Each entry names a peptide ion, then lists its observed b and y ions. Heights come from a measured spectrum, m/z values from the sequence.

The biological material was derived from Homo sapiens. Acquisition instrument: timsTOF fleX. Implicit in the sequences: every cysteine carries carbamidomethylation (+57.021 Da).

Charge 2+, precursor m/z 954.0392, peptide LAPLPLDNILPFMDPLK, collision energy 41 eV
pic 282.181 / 67 "b3"
pic 357.250 / 56 "y3"
pic 395.265 / 55 "b4"
pic 472.277 / 66 "y4"
pic 603.317 / 76 "y5"
pic 605.402 / 55 "b6"
pic 720.429 / 54 "b7"
pic 834.472 / 10 "b8"
pic 847.438 / 100 "y7"
pic 947.556 / 58 "b9"
pic 960.522 / 37 "y8"
pic 1060.640 / 8 "b10"
pic 1073.606 / 42 "y9"
pic 1302.676 / 8 "y11"
pic 1435.802 / 69 "b13"
pic 1512.813 / 30 "y13"

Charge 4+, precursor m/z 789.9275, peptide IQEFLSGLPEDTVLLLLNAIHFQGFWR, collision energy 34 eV
pic 242.150 / 32 "b2"
pic 361.198 / 11 "y2"
pic 371.193 / 21 "b3"
pic 420.711 / 27 "y6²⁺"
pic 489.241 / 37 "y7²⁺"
pic 508.267 / 44 "y3"
pic 518.261 / 4 "b4"
pic 545.783 / 17 "y8²⁺"
pic 565.288 / 24 "y4"
pic 581.301 / 45 "y9²⁺"
pic 631.345 / 36 "b5"
pic 638.323 / 58 "y10²⁺"
pic 693.347 / 31 "y5"
pic 694.865 / 29 "y11²⁺"
pic 718.377 / 25 "b6"
pic 751.407 / 100 "y12²⁺"
pic 775.398 / 22 "b7"
pic 807.949 / 93 "y13²⁺"
pic 840.415 / 15 "y6"
pic 864.491 / 73 "y14²⁺"
pic 888.483 / 63 "b8"
pic 914.025 / 21 "y15²⁺"
pic 964.549 / 38 "y16²⁺"
pic 977.474 / 27 "y7"
pic 1022.062 / 27 "y17²⁺"
pic 1086.584 / 28 "y18²⁺"
pic 1090.558 / 23 "y8"
pic 1114.578 / 7 "b10"
pic 1135.110 / 53 "y19²⁺"
pic 1159.144 / 24 "b21²⁺"
pic 1161.595 / 29 "y9"
pic 1220.163 / 23 "y21²⁺"
pic 1229.605 / 20 "b11"
pic 1275.638 / 16 "y10"
pic 1330.652 / 21 "b12"
pic 1429.721 / 25 "b13"

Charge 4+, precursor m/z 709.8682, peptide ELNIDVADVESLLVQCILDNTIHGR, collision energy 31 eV
pic 357.177 / 34 "b3"
pic 369.199 / 62 "y3"
pic 463.246 / 53 "y8²⁺"
pic 470.261 / 52 "b4"
pic 482.283 / 48 "y4"
pic 583.331 / 49 "y5"
pic 585.288 / 36 "b5"
pic 599.803 / 83 "y10²⁺"
pic 663.833 / 69 "y11²⁺"
pic 684.356 / 31 "b6"
pic 697.374 / 67 "y6"
pic 713.367 / 64 "y12²⁺"
pic 755.393 / 30 "b7"
pic 769.909 / 100 "y13²⁺"
pic 812.401 / 61 "y7"
pic 826.451 / 72 "y14²⁺"
pic 869.967 / 54 "y15²⁺"
pic 870.420 / 52 "b8"
pic 925.485 / 73 "y8"
pic 934.488 / 42 "y16²⁺"
pic 969.489 / 45 "b9"
pic 1041.536 / 37 "y18²⁺"
pic 1077.055 / 49 "y19²⁺"
pic 1098.531 / 27 "b10"
pic 1184.102 / 55 "y21²⁺"
pic 1198.600 / 16 "y10"
pic 1298.647 / 32 "b12"

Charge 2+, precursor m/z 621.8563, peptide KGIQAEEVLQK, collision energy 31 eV
pic 388.255 / 47 "y3"
pic 487.324 / 13 "y4"
pic 745.409 / 83 "y6"
pic 756.389 / 100 "b7"
pic 816.446 / 76 "y7"
pic 855.457 / 34 "b8"
pic 944.505 / 86 "y8"
pic 968.541 / 50 "b9"
pic 1057.589 / 34 "y9"
pic 1096.600 / 55 "b10"
pic 1114.610 / 87 "y10"

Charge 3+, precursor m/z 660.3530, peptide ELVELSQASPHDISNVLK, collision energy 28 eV
pic 342.202 / 42 "b3"
pic 359.265 / 50 "y3"
pic 471.245 / 44 "b4"
pic 511.785 / 39 "y9²⁺"
pic 555.301 / 58 "y10²⁺"
pic 560.340 / 51 "y5"
pic 584.329 / 58 "b5"
pic 590.820 / 56 "y11²⁺"
pic 654.849 / 39 "y12²⁺"
pic 673.424 / 37 "y6"
pic 698.365 / 85 "y13²⁺"
pic 754.907 / 61 "y14²⁺"
pic 799.420 / 36 "b7"
pic 810.897 / 68 "b15²⁺"
pic 819.428 / 100 "y15²⁺"
pic 868.963 / 72 "y16²⁺"
pic 870.457 / 97 "b8"
pic 925.510 / 19 "y8"
pic 1022.563 / 34 "y9"
pic 1109.595 / 13 "y10"
pic 1180.632 / 25 "y11"
pic 1308.691 / 25 "y12"

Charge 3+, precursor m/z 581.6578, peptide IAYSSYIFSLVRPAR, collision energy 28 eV
pic 435.224 / 34 "b4"
pic 529.827 / 50 "y9²⁺"
pic 611.359 / 47 "y10²⁺"
pic 654.875 / 54 "y11²⁺"
pic 698.391 / 99 "y12²⁺"
pic 779.922 / 100 "y13²⁺"
pic 798.494 / 37 "y7"
pic 815.441 / 76 "y14²⁺"

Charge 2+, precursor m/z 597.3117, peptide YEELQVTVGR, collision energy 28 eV
pic 232.140 / 24 "y2"
pic 293.113 / 23 "b2"
pic 331.209 / 46 "y3"
pic 422.156 / 50 "b3"
pic 432.257 / 20 "y4"
pic 531.325 / 47 "y5"
pic 535.240 / 29 "b4"
pic 659.383 / 100 "y6"
pic 663.298 / 39 "b5"
pic 762.367 / 40 "b6"
pic 772.468 / 25 "y7"
pic 863.415 / 15 "b7"
pic 901.510 / 43 "y8"
pic 962.483 / 19 "b8"
pic 1030.553 / 56 "y9"

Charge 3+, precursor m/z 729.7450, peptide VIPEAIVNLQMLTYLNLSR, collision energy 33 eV
pic 433.740 / 87 "y7²⁺"
pic 439.255 / 58 "b4"
pic 489.278 / 100 "y4"
pic 490.282 / 67 "y8²⁺"
pic 510.292 / 79 "b5"
pic 555.802 / 33 "y9²⁺"
pic 602.362 / 54 "y5"
pic 619.832 / 57 "y10²⁺"
pic 623.376 / 71 "b6"
pic 722.445 / 70 "b7"
pic 765.425 / 83 "y6"
pic 782.929 / 72 "y13²⁺"
pic 836.488 / 54 "b8"
pic 866.473 / 36 "y7"
pic 979.557 / 58 "y8"
pic 988.038 / 68 "y17²⁺"
pic 1077.630 / 46 "b10"
pic 1110.598 / 46 "y9"
pic 1208.671 / 64 "b11"
pic 1465.783 / 8 "y12"